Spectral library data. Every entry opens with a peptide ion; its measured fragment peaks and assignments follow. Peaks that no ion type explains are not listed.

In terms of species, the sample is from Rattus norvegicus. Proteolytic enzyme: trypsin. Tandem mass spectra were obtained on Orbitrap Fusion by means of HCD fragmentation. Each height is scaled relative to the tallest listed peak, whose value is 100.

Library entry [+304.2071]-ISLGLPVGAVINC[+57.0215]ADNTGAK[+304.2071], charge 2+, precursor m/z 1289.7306
254.15 7 int PVG,
305.21 32 intact tag,
325.19 10 int PVGA,
390.30 33 a1,
418.30 71 b1,
424.26 10 int PVGAV,
451.32 46 y1,
487.32 7 b2-H2O,
505.33 45 b2,
522.36 13 y2,
537.34 8 int PVGAVI,
579.38 30 y3,
590.42 10 a3,
600.40 7 b3-H2O,
618.41 28 b3,
675.44 100 b4,
680.43 17 y4,
760.52 33 a5,
788.52 86 b5,
794.47 26 y5,
885.57 4 b6,
909.49 8 y6,
980.53 10 y7,
984.64 12 b7,
1041.66 4 b8,
1112.70 8 b9,
1140.56 8 y8,
1211.77 8 b10,
1254.61 15 y9,
1367.69 6 y10,
1594.82 4 y13,
1790.94 7 y15
Probability: 0.99

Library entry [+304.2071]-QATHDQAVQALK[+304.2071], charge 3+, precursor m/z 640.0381
244.09 5 int DQ,
253.09 9 int HD,
299.17 5 int QAV,
305.21 10 intact tag,
362.71 8 b4-H2O++,
371.71 15 b4++,
429.23 88 b5++,
433.27 11 b1,
451.32 49 y1,
484.25 8 b6-H2O++,
493.25 100 b6++,
504.31 15 b2,
519.77 6 b7-H2O++,
528.77 63 b7++,
564.40 27 y2,
578.31 11 b8++,
587.35 6 b3-H2O,
605.36 33 b3,
635.44 29 y3,
642.34 6 b9++,
742.42 6 b4,
746.47 13 y4-NH3,
763.50 17 y4,
857.44 11 b5,
862.57 6 y5
Probability: 0.99